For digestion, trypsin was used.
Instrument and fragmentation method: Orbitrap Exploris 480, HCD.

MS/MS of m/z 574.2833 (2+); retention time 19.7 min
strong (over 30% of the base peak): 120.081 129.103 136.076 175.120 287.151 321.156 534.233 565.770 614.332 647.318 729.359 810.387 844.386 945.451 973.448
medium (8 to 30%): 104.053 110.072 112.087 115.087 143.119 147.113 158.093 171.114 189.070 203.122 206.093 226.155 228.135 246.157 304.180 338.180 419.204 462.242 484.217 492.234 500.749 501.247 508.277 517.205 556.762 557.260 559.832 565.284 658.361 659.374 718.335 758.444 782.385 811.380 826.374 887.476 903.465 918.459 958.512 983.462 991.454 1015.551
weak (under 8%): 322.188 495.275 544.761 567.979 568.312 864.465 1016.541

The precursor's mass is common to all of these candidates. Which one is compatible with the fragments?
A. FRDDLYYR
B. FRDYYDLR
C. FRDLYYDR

FRDDLYYR, labeled A.

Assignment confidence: 99%
Assignments:
b6 810.387
y4 614.332
b4 534.233
y6 844.386
y1 175.120
immonium F 120.081
immonium Y 136.076
precursor-17(2+) 565.770
b7 973.448
b5 647.318
b2-17 287.151
a7 945.451
y5 729.359
y2-17 321.156
y7-17 983.462
y7-17(2+) 492.234
y3 501.247
y1-17 158.093
a6 782.385
b2 304.180
y2 338.180
precursor-18(2+) 565.284
b3 419.204
y7(2+) 500.749
b4-17 517.205
immonium R-17 112.087
y6-18 826.374
y3-17 484.217